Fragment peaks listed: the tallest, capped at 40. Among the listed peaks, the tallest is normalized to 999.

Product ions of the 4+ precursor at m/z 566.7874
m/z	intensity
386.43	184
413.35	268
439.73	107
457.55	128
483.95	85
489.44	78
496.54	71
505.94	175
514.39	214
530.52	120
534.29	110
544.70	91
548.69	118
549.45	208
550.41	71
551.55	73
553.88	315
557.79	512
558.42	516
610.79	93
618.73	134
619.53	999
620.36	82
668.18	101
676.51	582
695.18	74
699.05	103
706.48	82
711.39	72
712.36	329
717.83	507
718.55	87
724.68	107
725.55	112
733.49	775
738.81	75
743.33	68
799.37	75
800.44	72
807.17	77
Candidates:
  IGVHASSFNNPTFTEEQNK[Label:13C(6)15N(2)]K[Label:13C(6)15N(2)] [0.80]
Observed mass: 2263.120 Da
Ion assignments: 413.35 = y10^3 | 457.55 = b9^2 | 489.44 = y12^3 | 514.39 = b10^2 | 553.88 = b11-H2O^2 | 619.53 = y10^2 | 676.51 = y11^2 | 717.83 = y19^3 | 733.49 = y12^2 | 799.37 = b8 | 807.17 = y13^2

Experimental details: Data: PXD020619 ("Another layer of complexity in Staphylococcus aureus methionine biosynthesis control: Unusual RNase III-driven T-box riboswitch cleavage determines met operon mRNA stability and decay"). The sample is from Staphylococcus aureus subsp. aureus str. Newman. enzyme=trypsin. The technique used to fragment the peptides was CID. Low-resolution MS/MS; allow 0.5 m/z on fragment masses.